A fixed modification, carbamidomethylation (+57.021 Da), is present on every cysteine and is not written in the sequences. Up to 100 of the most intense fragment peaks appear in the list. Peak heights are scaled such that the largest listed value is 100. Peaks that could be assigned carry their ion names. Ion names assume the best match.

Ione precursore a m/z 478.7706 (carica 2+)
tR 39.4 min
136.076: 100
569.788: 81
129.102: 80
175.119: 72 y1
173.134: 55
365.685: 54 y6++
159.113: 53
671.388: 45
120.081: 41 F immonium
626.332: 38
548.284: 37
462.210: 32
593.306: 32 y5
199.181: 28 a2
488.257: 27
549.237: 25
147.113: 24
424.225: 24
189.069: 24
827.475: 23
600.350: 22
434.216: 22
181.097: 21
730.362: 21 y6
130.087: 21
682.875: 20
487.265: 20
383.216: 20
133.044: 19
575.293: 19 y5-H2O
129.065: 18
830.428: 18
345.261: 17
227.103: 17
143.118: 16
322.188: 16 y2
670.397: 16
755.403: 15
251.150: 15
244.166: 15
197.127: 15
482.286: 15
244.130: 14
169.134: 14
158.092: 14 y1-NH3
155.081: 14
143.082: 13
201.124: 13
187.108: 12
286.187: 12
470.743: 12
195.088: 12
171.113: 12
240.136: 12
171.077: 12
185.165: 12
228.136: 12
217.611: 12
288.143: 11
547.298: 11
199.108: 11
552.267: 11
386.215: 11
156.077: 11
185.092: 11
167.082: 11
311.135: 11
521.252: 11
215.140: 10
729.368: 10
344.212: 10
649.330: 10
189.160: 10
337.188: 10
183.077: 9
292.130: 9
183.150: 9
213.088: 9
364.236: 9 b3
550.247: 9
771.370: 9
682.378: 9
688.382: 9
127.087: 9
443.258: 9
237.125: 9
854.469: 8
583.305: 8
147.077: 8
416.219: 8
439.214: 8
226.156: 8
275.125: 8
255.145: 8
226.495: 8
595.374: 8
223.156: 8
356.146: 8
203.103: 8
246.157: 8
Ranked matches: {"LLHGDVFR": "90%"}
Modifications: none
Elemental formula: C44H69N13O11
Cleavages seen: 4 of 7
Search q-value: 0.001
Neutral mass: 955.527 Da
Stretches of unproven order: G4-V6

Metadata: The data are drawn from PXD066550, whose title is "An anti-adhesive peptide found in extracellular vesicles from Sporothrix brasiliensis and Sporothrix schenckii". The sample derives from Sporothrix sp. enzyme=trypsin. Fragmentation by HCD; spectra measured on Orbitrap Exploris 480.